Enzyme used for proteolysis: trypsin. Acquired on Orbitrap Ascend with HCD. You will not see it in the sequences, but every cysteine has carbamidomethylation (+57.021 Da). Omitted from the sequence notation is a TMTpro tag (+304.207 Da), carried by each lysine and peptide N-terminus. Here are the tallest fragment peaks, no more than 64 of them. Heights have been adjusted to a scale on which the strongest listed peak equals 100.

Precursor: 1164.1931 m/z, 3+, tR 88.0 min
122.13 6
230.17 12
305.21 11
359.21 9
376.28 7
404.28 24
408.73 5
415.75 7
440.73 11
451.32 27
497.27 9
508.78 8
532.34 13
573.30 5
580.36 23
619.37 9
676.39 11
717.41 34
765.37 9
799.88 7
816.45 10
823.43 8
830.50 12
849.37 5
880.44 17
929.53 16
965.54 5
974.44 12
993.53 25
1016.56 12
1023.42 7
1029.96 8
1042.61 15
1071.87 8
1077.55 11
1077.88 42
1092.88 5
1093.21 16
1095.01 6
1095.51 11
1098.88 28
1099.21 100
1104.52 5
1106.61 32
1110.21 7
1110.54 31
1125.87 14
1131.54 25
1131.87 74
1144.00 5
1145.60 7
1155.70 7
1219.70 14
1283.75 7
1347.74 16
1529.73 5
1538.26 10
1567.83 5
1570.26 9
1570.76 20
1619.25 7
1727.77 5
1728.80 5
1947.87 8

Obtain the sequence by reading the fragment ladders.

The precursor has m/z 1164.1931 and charge 3+, which gives a neutral mass of 3489.557 Da.

y fragments, read from the C-terminus, starting with one water and one proton (19.018):
y1 451.32: +432.30 = K(+304.21)
y2 580.36: +129.04 = E
y3 717.41: +137.05 = H
y4 830.50: +113.09 = L/I
y ion 1016.56: +186.06 = a gap that fits W, or A + D, or E + G (order open)
y ion 1145.60: +129.04 = E
From the final y ion to the full peptide (MH+): 2344.96 = a gap that this step does not resolve

Stepping through the b ions from the N-terminus, beginning from a proton (1.007):
b1 404.28: +403.27 = V with the terminal +304.21
b2 532.34: +128.06 = Q
b3 619.37: +87.03 = S
b4 676.39: +57.02 = G
b5 823.43: +147.04 = M(+15.99)
b6 880.44: +57.01 = G
b7 993.53: +113.09 = L/I
b8 1106.61: +113.08 = L/I
b9 1219.70: +113.09 = L/I
b10 1347.74: +128.04 = Q
b12 1567.83: +220.09 = a gap that fits G + Y (order open)

The complement of y 1145.60 lies 778.14 from b 1567.83: a gap that this step does not resolve

These singly charged ions give only part of the sequence: VQSGM[Oxidation]GLLLQ<gap 220.09><gap 778.14>E<gap 186.06>LHEK. Any L could be I.

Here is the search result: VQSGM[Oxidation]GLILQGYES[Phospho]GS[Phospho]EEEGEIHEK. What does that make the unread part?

220.09 Da is GY, whose residues add up to 220.085.
778.14 Da is ES[Phospho]GS[Phospho]EE, whose residues add up to 778.146.
186.06 Da is GE, whose residues add up to 186.064.
Total: 3489.591 Da calculated, 3489.557 Da from the precursor.

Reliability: 0.90
Also possible: VQSGM[Oxidation]GLILQGY[Phospho]ESGS[Phospho]EEEGEIHEK (0.05)
Annotation for the first candidate: tag ion = 305.21, y3++ = 359.21, a1 = 376.28, b1 = 404.28, y4++ = 415.75, y1 = 451.32, y6++ = 508.78, b2 = 532.34, y7++ = 573.30, y2 = 580.36, b3 = 619.37, b4 = 676.39, y3 = 717.41, y11-H3PO4++ = 765.37, b6-CH4SO = 816.45, b5 = 823.43, y4 = 830.50, b6 = 880.44, b7-CH4SO = 929.53, b7 = 993.53, y6 = 1016.56, y15-H3PO4++ = 1023.42, b8-CH4SO = 1042.61, b8 = 1106.61, p-H3PO4+++ = 1131.54, p-H3PO4+++ 13C = 1131.87, y17-H3PO4++ = 1144.00, y7 = 1145.60, b9-CH4SO = 1155.70, b9 = 1219.70, b10-CH4SO = 1283.75, b10 = 1347.74, y11-H3PO4 = 1529.73, b12 = 1567.83